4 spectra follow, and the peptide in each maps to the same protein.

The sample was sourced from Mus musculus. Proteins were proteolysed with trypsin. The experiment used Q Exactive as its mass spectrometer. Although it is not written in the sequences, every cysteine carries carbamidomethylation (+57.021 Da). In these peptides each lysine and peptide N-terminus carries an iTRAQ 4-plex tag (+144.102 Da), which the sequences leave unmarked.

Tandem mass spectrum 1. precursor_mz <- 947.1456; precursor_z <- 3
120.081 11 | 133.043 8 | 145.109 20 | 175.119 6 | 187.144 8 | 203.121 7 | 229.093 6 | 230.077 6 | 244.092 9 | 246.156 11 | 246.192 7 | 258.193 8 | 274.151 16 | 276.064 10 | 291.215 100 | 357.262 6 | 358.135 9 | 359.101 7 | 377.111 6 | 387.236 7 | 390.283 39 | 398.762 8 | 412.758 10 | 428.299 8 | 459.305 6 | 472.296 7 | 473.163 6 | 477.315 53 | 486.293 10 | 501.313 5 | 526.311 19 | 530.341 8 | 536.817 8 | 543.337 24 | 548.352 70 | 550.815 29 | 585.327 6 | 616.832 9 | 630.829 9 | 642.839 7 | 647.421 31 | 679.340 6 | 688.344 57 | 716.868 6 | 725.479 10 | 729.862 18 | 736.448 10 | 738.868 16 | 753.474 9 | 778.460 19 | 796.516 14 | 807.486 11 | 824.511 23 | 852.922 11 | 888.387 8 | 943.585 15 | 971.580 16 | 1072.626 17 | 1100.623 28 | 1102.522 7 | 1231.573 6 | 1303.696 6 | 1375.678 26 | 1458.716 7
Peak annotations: 291.215 (y1); 390.283 (y2); 477.315 (y3); 548.352 (y4); 647.421 (y5); 778.460 (y6); 274.151 (b1); 387.236 (b2); 543.337 (b3); 753.474 (b5); 824.511 (b6); 412.758 (b6^2); 971.580 (b7); 486.293 (b7^2); 1100.623 (b8); 550.815 (b8^2); 630.829 (b9^2); 1375.678 (b10); 688.344 (b10^2); 738.868 (b11^2); 852.922 (b13^2); 459.305 (y3-H2O); 530.341 (y4-H2O); 526.311 (b3-NH3); 736.448 (b5-NH3); 807.486 (b6-NH3); 679.340 (b10-H2O^2); 1458.716 (b11-H2O); 729.862 (b11-H2O^2); 246.156 (a1); 725.479 (a5); 796.516 (a6); 943.585 (a7); 1072.626 (a8); 229.093 (internal NN); 230.077 (internal DN); 244.092 (internal NE); 276.064 (internal CD); 358.135 (internal NNE); 359.101 (internal CDT-H2O); 377.111 (internal CDT); 473.163 (internal DNNE); 120.081 (F immonium); 133.043 (C(cam) immonium); 145.109 (whole tag)
First choice: EIRPLAFECDTLDNNEMVASVK
Probability: 99%

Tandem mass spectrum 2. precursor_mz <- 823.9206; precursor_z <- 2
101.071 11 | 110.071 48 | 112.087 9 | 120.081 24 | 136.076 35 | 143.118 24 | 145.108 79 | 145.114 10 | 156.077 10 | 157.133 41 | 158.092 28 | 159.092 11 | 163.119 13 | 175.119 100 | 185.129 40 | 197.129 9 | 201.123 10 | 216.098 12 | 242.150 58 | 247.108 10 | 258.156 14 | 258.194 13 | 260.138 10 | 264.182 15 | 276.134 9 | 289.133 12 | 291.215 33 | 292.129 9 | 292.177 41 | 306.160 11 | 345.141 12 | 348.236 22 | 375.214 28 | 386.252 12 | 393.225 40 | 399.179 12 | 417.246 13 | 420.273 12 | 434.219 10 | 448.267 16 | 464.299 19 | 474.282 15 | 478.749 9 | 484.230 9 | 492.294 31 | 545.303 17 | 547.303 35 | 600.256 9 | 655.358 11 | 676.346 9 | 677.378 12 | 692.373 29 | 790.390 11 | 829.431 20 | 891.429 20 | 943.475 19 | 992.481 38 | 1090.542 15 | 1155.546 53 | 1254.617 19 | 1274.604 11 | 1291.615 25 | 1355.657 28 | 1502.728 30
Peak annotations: 175.119 (y1); 306.160 (y2); 434.219 (y3); 547.303 (y4); 676.346 (y5); 790.390 (y6); 891.429 (y7); 992.481 (y8); 1155.546 (y9); 1254.617 (y10); 1355.657 (y11); 292.177 (b1); 393.225 (b2); 492.294 (b3); 655.358 (b4); 158.092 (y1-NH3); 289.133 (y2-NH3); 375.214 (b2-H2O); 474.282 (b3-H2O); 264.182 (a1); 464.299 (a3); 201.123 (internal TV); 216.098 (internal TN); 242.150 (internal LQ); 345.141 (internal TNE); 101.071 (Q immonium); 112.087 (R-NH3 immonium); 120.081 (F immonium); 136.076 (Y immonium); 145.108 (whole tag)
First choice: FTVYTTNELQMR
Probability: 99%

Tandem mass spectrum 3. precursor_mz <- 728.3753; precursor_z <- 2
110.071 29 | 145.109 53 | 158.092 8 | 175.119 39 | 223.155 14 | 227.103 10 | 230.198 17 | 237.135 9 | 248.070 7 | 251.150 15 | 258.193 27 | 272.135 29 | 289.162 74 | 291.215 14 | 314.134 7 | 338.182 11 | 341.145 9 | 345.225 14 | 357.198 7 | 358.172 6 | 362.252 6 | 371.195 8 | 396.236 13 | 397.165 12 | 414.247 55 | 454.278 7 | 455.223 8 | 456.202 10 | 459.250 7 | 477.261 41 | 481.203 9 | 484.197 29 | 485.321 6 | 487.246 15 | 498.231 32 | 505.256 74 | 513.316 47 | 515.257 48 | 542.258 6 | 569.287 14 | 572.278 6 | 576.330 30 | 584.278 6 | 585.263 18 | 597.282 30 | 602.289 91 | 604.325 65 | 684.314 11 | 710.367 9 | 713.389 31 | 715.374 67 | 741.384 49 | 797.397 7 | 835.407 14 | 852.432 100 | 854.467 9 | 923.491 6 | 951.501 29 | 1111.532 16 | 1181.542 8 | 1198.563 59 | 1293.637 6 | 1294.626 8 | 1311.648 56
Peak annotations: 175.119 (y1); 289.162 (y2); 515.257 (y4); 602.289 (y5); 715.374 (y6); 852.432 (y7); 951.501 (y8); 1111.532 (y9); 1198.563 (y10); 258.193 (b1); 345.225 (b2); 505.256 (b3); 604.325 (b4); 741.384 (b5); 371.195 (b5^2); 854.467 (b6); 158.092 (y1-NH3); 272.135 (y2-NH3); 498.231 (y4-NH3); 584.278 (y5-H2O); 585.263 (y5-NH3); 835.407 (y7-NH3); 1181.542 (y10-NH3); 487.246 (b3-H2O); 923.491 (b7-H2O); 230.198 (a1); 477.261 (a3); 576.330 (a4); 713.389 (a5); 223.155 (internal HI-CO); 227.103 (internal PE); 237.135 (internal VH); 248.070 (internal SC); 251.150 (internal HI); 314.134 (internal SPE); 338.182 (internal HIS); 341.145 (internal PEN); 397.165 (internal CVH); 484.197 (internal SCVH); 110.071 (H immonium); 145.109 (whole tag)
First choice: LSCVHISPENR
Probability: 99%

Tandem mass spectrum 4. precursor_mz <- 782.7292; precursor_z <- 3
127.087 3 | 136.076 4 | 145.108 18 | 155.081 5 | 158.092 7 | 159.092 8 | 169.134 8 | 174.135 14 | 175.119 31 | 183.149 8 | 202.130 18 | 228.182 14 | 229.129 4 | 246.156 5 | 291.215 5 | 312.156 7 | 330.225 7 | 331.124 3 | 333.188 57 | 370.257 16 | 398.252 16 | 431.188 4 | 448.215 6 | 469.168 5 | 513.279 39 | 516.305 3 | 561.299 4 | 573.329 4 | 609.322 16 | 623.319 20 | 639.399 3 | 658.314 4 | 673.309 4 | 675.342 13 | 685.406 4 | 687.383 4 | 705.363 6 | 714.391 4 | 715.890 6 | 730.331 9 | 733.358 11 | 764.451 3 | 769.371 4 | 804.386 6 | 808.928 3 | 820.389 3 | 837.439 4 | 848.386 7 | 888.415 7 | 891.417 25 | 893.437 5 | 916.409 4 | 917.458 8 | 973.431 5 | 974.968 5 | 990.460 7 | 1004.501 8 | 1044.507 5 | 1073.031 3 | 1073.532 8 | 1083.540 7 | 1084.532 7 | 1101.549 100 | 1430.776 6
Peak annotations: 175.119 (y1); 246.156 (y2); 333.188 (y3); 448.215 (y4); 561.299 (y5); 675.342 (y6); 804.386 (y7); 891.417 (y8); 1004.501 (y9); 1101.549 (y10); 687.383 (y11^2); 1430.776 (y12); 715.890 (y12^2); 808.928 (y13^2); 837.439 (y14^2); 917.458 (y15^2); 974.968 (y16^2); 1073.031 (y18^2); 202.130 (b1); 398.252 (b3); 513.279 (b4); 673.309 (b5); 730.331 (b6); 916.409 (b7); 973.431 (b8); 623.319 (b9^2); 893.437 (b14^2); 158.092 (y1-NH3); 229.129 (y2-NH3); 431.188 (y4-NH3); 658.314 (y6-NH3); 1083.540 (y10-H2O); 1084.532 (y10-NH3); 174.135 (a1); 370.257 (a3); 888.415 (a7); 312.156 (internal PVD); 330.225 (internal GK); 331.124 (internal SEN); 516.305 (internal WGK); 573.329 (internal GWGK); 159.092 (W immonium); 145.108 (whole tag); 1073.532 (y18^2 iso1)
First choice: GPVDCGWGKPISENLDSAR
Probability: 99%

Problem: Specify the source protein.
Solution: Sperm acrosome membrane-associated protein 1 (Spaca1, Q9DA48).

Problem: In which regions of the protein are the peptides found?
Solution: GPVDCGWGKPISENLDSAR (127-145), LSCVHISPENR (146-156), EIRPLAFECDTLDNNEMVASVK (185-206), FTVYTTNELQMR (207-218).

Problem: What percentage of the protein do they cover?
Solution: covered=64; length=305 residues; coverage=21%